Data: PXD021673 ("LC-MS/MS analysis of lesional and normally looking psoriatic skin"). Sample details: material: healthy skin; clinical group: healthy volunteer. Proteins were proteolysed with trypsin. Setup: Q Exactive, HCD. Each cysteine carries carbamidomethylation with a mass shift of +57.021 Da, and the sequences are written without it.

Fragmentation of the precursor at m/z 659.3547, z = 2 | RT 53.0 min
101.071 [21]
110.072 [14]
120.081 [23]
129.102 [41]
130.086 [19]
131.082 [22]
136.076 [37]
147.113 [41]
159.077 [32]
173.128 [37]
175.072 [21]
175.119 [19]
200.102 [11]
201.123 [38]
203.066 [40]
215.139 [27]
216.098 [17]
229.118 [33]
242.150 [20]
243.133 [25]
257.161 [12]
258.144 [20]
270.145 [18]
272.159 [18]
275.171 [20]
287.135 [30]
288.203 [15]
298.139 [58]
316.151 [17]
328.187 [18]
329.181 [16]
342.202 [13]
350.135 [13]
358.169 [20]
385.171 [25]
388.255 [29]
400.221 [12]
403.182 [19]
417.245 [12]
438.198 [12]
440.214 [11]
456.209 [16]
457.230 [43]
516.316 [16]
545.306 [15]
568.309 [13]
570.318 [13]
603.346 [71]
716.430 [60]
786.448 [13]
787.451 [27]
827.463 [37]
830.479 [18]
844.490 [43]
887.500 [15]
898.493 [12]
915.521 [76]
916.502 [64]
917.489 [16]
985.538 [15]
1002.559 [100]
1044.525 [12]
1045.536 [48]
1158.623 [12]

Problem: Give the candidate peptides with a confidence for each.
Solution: DSLSAQLSQLQK (almost certain, 99%)

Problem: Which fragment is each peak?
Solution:
Q immonium: 101.071
y1-H2O: 129.102
y1-NH3: 130.086
SA-CO internal: 131.082
y1: 147.113
SA internal: 159.077
SL-CO internal: 173.128
a2: 175.072
AQ internal: 200.102
SL internal: 201.123
b2: 203.066
SQ internal: 216.098
QL internal: 242.150
y2-H2O: 257.161
y2-NH3: 258.144
LSA internal: 272.159
y2: 275.171
SAQ internal: 287.135
b3-H2O: 298.139
b3: 316.151
QLS internal: 329.181
b4-H2O: 385.171
y3: 388.255
LSAQ internal: 400.221
b4: 403.182
b5-H2O: 456.209
y4: 516.316
y5: 603.346
y6: 716.430
y7-NH3: 827.463
y7: 844.490
y8-NH3: 898.493
y8: 915.521
y9-NH3: 985.538
y9: 1002.559

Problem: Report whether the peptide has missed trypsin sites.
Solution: The peptide contains none.